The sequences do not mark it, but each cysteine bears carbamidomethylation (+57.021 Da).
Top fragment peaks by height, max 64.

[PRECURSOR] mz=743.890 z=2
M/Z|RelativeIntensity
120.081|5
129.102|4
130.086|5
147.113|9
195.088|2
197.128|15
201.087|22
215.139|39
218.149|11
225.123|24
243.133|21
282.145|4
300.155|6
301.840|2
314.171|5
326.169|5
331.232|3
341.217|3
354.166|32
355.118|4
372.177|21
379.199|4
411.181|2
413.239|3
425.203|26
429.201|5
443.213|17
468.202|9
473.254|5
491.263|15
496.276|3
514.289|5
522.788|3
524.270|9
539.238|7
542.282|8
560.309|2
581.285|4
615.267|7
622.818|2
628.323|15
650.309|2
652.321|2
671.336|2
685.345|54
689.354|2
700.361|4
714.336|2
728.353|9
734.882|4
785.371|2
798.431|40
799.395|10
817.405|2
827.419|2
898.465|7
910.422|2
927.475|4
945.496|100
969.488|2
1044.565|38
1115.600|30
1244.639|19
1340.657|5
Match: ELEAVFLGHCIAK
Probability correct: 0.99
Modified residues: only the fixed ones | Calculated mass: 1485.7650 Da | Matched intensity: 85% | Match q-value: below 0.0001 | Order taken from the database: E1-L2
Fragment annotation: 120.081 = imm. F | 129.102 = y1-H2O | 130.086 = y1-NH3 | 147.113 = y1 | 195.088 = GH internal | 201.087 = EA internal | 215.139 = a2 | 218.149 = y2 | 225.123 = b2-H2O | 243.133 = b2 | 282.145 = EAV-H2O internal | 300.155 = EAV internal | 314.171 = LEA internal | 331.232 = y3 | 354.166 = b3-H2O | 355.118 = GHC internal | 372.177 = b3 | 411.181 = HCI internal | 413.239 = LEAV internal | 425.203 = b4-H2O | 443.213 = b4 | 468.202 = LGHC internal | 473.254 = y8^2 | 491.263 = y4 | 514.289 = a5 | 522.788 = y9^2 | 524.270 = b5-H2O | 542.282 = b5 | 628.323 = y5 | 671.336 = b6-H2O | 685.345 = y6 | 689.354 = b6 | 734.882 = prec-H2O^2 | 798.431 = y7 | 945.496 = y8 | 1044.565 = y9 | 1115.600 = y10 | 1244.639 = y11 | 1340.657 = b12

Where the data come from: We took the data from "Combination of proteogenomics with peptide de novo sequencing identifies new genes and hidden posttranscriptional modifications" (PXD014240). Sample organism: Sordaria macrospora. Conditions of this sample: strain: R19027 (wild type); genotype: wild type; genome: PRJNA391581; material: mycelium; time: 7 days; medium: BMM liquid medium; method: trypsin digestion, pH 8. Protease: trypsin.